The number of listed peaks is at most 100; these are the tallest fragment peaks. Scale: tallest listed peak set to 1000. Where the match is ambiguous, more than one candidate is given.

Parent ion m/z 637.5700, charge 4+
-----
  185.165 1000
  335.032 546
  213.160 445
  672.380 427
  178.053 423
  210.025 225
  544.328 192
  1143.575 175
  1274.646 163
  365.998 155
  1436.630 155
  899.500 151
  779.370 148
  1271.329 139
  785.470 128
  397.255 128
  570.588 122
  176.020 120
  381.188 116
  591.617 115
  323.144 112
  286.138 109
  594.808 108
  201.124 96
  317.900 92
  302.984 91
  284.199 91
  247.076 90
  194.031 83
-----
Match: IVADIFNHIYSMDENLQFHIK (prob. 0.90)
PTMs: none; Theoretical neutral mass: 2546.2628 Da; Mass error: -4.7 ppm; Share of listed intensity explained: 49%; Cleavages seen: 8 of 20; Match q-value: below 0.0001; Protein's organism: Caenorhabditis elegans; Precursor neutral mass: 2546.251 Da
Peak assignments: 185.165 a2 | 213.160 b2 | 672.380 y5 | 544.328 y4 | 1143.575 y9 | 899.500 y7 | 785.470 y6 | 397.255 y3 | 286.138 int(VAD) | 284.199 b3 | 247.076 int(MD)

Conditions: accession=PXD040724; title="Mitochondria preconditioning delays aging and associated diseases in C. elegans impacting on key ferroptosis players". Derived from Caenorhabditis elegans. Proteins were proteolysed with trypsin. The instrument was Q Exactive.